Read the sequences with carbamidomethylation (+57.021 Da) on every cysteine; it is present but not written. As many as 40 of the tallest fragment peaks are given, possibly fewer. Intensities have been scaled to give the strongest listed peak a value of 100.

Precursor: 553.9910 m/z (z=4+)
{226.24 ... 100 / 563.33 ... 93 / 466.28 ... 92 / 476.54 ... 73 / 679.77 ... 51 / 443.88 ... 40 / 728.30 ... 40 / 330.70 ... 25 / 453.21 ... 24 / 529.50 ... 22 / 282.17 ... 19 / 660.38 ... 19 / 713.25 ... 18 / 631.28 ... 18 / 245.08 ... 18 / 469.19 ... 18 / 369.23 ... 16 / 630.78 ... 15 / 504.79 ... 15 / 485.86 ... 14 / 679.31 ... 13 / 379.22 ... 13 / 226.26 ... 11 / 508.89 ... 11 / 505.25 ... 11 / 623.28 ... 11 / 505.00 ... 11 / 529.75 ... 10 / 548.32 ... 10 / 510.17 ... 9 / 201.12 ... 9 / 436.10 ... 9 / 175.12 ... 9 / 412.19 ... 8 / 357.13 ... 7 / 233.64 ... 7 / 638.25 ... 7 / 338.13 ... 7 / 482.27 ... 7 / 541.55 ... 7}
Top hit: HMS[Phospho]PPT[Phospho]PPKAAT[Phospho]PPPPPPR
Match confidence: strong
Alternatives: n/a
PTMs: phosphorylation on S3, phosphorylation on T6 and phosphorylation on T12 | Calculated mass: 2211.9343 Da | Matched intensity: 52% | Bonds covered: 9 of 18 | Source protein: Putative extensin (At2g46630, Q9ZNU3) | Precursor neutral mass: 2211.935 Da | Order not shown by the fragments: H1-S3, P4-A10
Assigned peaks: y5 = 563.33; y4 = 466.28; b12-H3PO4²⁺ = 679.77; b13-H3PO4²⁺ = 728.30; y6²⁺ = 330.70; parent-H3PO4⁴⁺ = 529.50; y5²⁺ = 282.17; y6 = 660.38; b6-H3PO4 = 713.25; y3 = 369.23; y7²⁺ = 379.22; y9²⁺ = 505.25; parent-H3PO4⁴⁺ M+1 = 529.75; b3 = 436.10; y1 = 175.12; b6-H3PO4²⁺ = 357.13; y4²⁺ = 233.64; b11²⁺ = 638.25; b3-H3PO4 = 338.13

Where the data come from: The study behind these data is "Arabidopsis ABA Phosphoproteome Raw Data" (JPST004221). The analysed material came from Arabidopsis thaliana. Recorded for this sample: strain: Col-0; genotype: wild type; material: root; treatment: abscisic acid (ABA); dose: 50 µM; time: 0 min; extract: phosphopeptide enrichment (HAMMOC). Digestion of the proteins employed trypsin. Note that the data were acquired on Q Exactive with HCD fragmentation.